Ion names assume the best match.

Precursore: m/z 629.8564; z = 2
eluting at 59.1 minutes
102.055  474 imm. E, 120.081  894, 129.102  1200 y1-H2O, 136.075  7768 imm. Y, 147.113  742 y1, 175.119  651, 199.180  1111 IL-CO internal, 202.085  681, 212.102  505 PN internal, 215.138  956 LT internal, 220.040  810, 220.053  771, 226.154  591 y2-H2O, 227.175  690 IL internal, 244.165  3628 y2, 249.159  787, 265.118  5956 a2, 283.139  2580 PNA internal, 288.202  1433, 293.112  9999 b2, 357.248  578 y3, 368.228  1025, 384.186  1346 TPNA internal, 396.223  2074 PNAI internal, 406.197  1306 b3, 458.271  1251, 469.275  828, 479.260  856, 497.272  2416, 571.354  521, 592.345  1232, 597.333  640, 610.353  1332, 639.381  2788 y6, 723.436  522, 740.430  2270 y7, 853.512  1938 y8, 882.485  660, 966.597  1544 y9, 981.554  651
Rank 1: YEILTPNAIPK
Estimated confidence: confident, 99%
Mods: none; Formula: C59H95N13O17; Calculated monoisotopic mass: 1257.6969 Da; Mass error: +1.1 ppm; Explained intensity: 74%; Bonds covered: 7 of 10; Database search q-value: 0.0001; Observed mass: 1257.698 Da

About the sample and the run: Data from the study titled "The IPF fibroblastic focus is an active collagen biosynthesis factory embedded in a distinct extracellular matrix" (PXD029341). The specimen is from Homo sapiens. Sample details: material: lung tissue, laser capture microdissected; clinical group: idiopathic pulmonary fibrosis. Digestion was done with trypsin. Fragmentation: HCD; instrument: Q Exactive HF.